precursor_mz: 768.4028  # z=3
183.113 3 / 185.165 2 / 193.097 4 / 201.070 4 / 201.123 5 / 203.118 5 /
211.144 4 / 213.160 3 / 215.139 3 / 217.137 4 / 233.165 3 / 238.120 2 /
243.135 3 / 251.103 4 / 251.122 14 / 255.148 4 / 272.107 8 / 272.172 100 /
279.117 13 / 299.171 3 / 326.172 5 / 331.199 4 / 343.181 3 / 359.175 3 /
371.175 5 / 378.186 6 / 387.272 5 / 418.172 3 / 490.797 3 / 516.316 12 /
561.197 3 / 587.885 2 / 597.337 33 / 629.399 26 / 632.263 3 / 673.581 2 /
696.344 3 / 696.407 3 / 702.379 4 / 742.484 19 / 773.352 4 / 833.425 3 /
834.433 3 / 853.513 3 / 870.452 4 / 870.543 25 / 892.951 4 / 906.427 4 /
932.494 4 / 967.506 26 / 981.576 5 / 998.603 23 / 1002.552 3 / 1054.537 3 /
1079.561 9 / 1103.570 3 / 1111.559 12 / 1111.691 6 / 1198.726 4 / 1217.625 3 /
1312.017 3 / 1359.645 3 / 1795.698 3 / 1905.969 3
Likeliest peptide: FMVLGLGDVFLGSPCAVPLDPR
Est. probability: 99%
Mods: none; Cleavages seen: 12 of 21; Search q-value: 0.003; Source protein: Urea amidolyase (DUR1,2, P32528); Species: Saccharomyces cerevisiae; Neutral mass: 2302.187 Da; Residues the ladder does not order: F1-M2, L4-D8, C15-A16, P18-D20, P21-R22
Ion assignments: int(VL-CO) at 185.17; int(PC) at 201.07; int(PL) at 211.14; int(VL) at 213.16; a2 at 251.12; y2-NH3 at 255.15; int(PCA) at 272.11; y2 at 272.17; b2 at 279.12; y5(2+) at 299.17; int(PLD) at 326.17; int(PCAV) at 371.18; b3 at 378.19; y5 at 597.34; y6 at 696.41; b8 at 833.43; b8 isotope at 834.43; y8 at 870.45; b9 at 932.49; y9 at 967.51; y10 at 1054.54; b10 at 1079.56; y11 at 1111.56

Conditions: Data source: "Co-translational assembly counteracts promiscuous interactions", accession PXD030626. Biological source: Saccharomyces cerevisiae. Strep-Tactin affinity pull-down eluates reduced (TCEP), alkylated (IAA), S-trap tryptic digestion, OASIS desalting; nano-LC C18 (50 cm) 90 min gradient, data-dependent HCD on Orbitrap Fusion Lumos. Sample details: material: affinity pull-down eluate. The digest was prepared with trypsin. The instrument used was Orbitrap Fusion Lumos. Note that fragments of known charge are reported as if singly charged.